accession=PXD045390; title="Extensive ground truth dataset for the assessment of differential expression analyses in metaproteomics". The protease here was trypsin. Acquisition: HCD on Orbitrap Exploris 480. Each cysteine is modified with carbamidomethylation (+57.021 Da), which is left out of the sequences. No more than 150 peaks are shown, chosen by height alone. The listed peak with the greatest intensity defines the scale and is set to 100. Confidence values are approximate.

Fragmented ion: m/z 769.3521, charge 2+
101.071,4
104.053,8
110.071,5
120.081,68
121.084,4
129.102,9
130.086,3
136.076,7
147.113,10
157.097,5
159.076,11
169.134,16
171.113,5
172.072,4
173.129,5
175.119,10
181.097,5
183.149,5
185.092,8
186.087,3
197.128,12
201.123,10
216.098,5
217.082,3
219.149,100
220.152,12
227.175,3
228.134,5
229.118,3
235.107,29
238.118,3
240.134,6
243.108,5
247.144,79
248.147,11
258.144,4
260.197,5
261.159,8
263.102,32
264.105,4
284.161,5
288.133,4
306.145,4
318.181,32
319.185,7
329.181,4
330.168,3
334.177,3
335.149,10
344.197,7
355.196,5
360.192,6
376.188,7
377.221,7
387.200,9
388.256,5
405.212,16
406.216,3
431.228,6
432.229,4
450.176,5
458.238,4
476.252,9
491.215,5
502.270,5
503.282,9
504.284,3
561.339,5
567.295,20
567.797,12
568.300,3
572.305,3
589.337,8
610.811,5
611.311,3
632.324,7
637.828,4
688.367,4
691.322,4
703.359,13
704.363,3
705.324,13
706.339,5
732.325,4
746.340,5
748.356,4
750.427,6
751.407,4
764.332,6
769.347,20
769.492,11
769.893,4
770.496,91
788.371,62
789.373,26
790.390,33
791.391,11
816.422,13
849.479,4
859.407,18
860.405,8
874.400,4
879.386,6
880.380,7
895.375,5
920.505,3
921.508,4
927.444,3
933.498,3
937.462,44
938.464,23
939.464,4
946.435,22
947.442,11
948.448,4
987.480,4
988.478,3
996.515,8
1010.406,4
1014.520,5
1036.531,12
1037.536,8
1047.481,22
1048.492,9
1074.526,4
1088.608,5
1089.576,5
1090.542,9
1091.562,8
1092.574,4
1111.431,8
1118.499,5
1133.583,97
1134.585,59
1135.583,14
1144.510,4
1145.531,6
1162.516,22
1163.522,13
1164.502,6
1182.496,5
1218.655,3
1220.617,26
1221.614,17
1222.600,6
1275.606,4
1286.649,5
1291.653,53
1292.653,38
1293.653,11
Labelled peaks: 101.071 Imm-Q; 120.081 Imm-F; 121.084 Imm-F M+1; 175.119 y1; 235.107 a2; 263.102 b2; 264.105 b2 M+1; 330.168 int(LDT); 335.149 y2; 376.188 b3; 450.176 y3; 491.215 b4; 691.322 y5; 732.325 b7-18; 769.347 precursor(2+); 788.371 y6; 789.373 y6 M+1; 859.407 y7; 860.405 y7 M+1; 946.435 y8; 947.442 y8 M+1; 948.448 y8 M+2; 1047.481 y9; 1048.492 y9 M+1; 1144.510 y10-18; 1162.516 y10; 1163.522 y10 M+1; 1275.606 y11
Top candidate: DFLDTSAPLQDCR (prob. 99%)
Formula: C64H100N18O24S
Bond coverage: 10 of 12
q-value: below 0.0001
Precursor neutral mass: 1536.690 Da
Residues the ladder does not order: D1-F2, L9-Q10
Probable co-eluting peptide: FVASPVFSAEDQLK, charge 2, m/z 769.40; its peaks: 147.113 y1; 247.144 b2; 260.197 y2; 318.181 b3; 388.256 y3; 405.212 b4; 503.282 y4; 632.324 y5; 703.359 y6; 790.390 y7; 937.462 y8; 1036.531 y9; 1133.583 y10; 1220.617 y11; 1291.653 y12